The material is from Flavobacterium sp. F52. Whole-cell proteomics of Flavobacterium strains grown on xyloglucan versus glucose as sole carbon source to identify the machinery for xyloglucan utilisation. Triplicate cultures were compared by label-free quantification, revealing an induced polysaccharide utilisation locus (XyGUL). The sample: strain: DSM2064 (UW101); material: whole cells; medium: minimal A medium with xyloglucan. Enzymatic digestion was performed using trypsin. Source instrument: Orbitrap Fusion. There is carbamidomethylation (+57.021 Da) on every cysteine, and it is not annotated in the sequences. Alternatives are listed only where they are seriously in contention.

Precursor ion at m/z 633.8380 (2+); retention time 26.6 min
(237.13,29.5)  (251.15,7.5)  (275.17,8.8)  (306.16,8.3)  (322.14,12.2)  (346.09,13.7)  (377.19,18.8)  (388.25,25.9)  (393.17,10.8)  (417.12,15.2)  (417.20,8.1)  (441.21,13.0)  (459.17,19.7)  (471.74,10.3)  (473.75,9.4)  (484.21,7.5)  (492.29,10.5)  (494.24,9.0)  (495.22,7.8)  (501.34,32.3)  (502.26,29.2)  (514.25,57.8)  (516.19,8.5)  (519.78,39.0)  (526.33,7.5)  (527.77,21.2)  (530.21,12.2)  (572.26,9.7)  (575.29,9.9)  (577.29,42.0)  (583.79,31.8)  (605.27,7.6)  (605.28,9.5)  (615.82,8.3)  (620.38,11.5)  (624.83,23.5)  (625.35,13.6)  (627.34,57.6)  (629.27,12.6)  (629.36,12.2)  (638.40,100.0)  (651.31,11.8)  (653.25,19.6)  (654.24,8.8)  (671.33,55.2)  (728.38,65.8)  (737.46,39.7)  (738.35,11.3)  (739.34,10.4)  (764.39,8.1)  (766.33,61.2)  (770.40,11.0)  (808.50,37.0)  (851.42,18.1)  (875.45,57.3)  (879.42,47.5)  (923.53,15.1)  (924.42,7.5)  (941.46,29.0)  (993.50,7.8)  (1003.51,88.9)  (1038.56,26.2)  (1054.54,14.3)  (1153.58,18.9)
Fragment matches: y2 +QK = 275.17, y3 +L = 388.25, y4 +L = 501.34, y5 +H = 638.40, y6 +V = 737.46, y7 +A = 808.50, y8 +D = 923.53, y9 +D = 1038.56, y9(2+) = 519.78, y10 +D = 1153.58, y10(2+) = 577.29, b4 = 459.17, b5 +A = 530.21, b6 +V = 629.27, b7 +H = 766.33, b8 +L = 879.42, a8 = 851.42, prec-18(2+) = 624.83, int. DDD = 346.09, int. DDDA = 417.12, int. HLLQ = 492.29
Likeliest peptide: LDDDAVHLLQK 0.99
Elemental formula: C55H91N15O19; Precursor mass error: -0.1 ppm; Cleavages seen: 9 of 10; Order taken from the database: Q10-K11
Likely co-fragmented peptide: TYGAFTIHAMR, charge 2, m/z 634.31; its peaks: y2 = 306.16, b3 = 322.14, y3 = 377.19, b4 = 393.17, y4 = 514.25, y5 = 627.34, y7 = 875.45, y9 = 1003.51